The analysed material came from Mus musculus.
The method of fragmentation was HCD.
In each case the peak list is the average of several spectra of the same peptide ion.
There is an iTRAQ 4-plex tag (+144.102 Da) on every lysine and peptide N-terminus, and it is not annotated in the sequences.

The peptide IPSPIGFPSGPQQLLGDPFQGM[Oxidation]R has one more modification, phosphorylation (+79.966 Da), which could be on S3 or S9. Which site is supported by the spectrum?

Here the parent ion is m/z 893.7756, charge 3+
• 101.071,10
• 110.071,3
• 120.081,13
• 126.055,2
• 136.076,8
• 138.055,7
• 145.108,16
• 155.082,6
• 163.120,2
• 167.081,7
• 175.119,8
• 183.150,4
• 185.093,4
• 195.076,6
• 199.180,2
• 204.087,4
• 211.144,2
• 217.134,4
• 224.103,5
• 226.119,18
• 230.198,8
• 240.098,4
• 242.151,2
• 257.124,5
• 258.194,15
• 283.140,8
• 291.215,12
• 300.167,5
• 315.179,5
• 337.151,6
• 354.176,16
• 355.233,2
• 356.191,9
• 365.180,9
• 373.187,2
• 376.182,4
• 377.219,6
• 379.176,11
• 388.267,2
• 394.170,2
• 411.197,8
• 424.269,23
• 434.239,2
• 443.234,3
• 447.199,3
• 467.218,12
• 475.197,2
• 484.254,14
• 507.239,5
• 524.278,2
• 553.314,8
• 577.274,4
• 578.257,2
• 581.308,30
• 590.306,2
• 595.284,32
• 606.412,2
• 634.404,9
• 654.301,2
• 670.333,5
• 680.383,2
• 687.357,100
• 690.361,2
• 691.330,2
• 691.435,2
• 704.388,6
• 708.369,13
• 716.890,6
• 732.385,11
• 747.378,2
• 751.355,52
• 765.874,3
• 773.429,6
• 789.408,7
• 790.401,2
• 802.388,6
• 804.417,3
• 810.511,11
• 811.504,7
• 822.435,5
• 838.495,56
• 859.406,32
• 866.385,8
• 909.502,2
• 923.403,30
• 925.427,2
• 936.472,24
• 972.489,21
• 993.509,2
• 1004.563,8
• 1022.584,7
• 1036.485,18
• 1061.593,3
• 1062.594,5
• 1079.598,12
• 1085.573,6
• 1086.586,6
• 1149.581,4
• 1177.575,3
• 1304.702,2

Evidence: b5 at 732.385, b6 at 789.408 and b7 at 936.472. Fits S3. Does not fit S9. S3 is the site: IPS[Phospho]PIGFPSGPQQLLGDPFQGM[Oxidation]R.

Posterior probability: 0.99
Ions assigned: 101.07 = immonium Q, 120.08 = immonium F, 145.11 = cleaved tag, 175.12 = y1, 230.20 = a1, 258.19 = b1, 283.14 = internal GPQ, 315.18 = y3-CH4SO, 354.18 = internal PQQ, 355.23 = internal QLL, 373.19 = internal PFQ, 376.18 = y6++, 379.18 = y3, 411.20 = internal GPQQ, 424.27 = b3-H3PO4, 443.23 = y4-CH4SO, 467.22 = internal PSGPQ, 475.20 = internal PS[Phospho]PI, 507.24 = y4, 590.31 = y5-CH4SO, 595.28 = internal PSGPQQ, 634.40 = b5-H3PO4, 654.30 = y5, 687.36 = y6-CH4SO, 691.44 = b6-H3PO4, 704.39 = a5, 732.39 = b5, 751.36 = y6, 789.41 = b6, 790.40 = b6 isotope, 802.39 = y7-CH4SO, 838.50 = b7-H3PO4, 859.41 = y8-CH4SO, 866.39 = y7, 923.40 = y8, 936.47 = b7, 972.49 = y9-CH4SO, 1022.58 = b9-H3PO4, 1036.49 = y9, 1079.60 = b10-H3PO4, 1085.57 = y10-CH4SO, 1086.59 = y10-CH4SO isotope, 1149.58 = y10, 1177.58 = b10, 1304.70 = b12-H3PO4